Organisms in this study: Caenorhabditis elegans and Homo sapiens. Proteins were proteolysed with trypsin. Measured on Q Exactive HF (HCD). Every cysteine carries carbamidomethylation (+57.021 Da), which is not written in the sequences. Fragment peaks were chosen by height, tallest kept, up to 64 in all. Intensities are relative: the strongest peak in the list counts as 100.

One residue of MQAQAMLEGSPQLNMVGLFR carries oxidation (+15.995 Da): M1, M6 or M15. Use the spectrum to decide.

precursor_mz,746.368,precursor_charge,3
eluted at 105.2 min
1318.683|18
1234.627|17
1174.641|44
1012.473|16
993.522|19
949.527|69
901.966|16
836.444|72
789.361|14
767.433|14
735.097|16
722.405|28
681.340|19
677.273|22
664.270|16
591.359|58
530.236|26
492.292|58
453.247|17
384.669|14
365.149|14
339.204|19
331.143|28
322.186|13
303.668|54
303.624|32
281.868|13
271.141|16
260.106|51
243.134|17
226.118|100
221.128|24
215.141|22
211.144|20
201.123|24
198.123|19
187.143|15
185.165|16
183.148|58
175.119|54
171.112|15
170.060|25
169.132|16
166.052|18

b2 at 260.106, b3 at 331.143 and b5 at 530.236: consistent with M6, not with M1. The ion evidence from y7 at 836.444, y8 at 949.527 and y10 at 1174.641 matches a modified M6 and not a modification on M15. It is on M6, making the peptide MQAQAM[Oxidation]LEGSPQLNMVGLFR.

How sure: 99%
Explained peaks: y1 at 175.119 | y2 at 322.186 | y4 at 492.292 | y5 at 591.359 | y6 at 722.405 | y7 at 836.444 | y8 at 949.527 | y10 at 1174.641 | y12 at 1318.683 | b2 at 260.106 | b3 at 331.143 | b5 at 530.236 | b6 at 677.273 | int(GL) at 171.112 | int(PQ-28) at 198.123 | int(LE-28) at 215.141 | int(PQ) at 226.118 | int(LE) at 243.134 | int(AQA) at 271.141 | int(PQL) at 339.204 | int(PQLN) at 453.247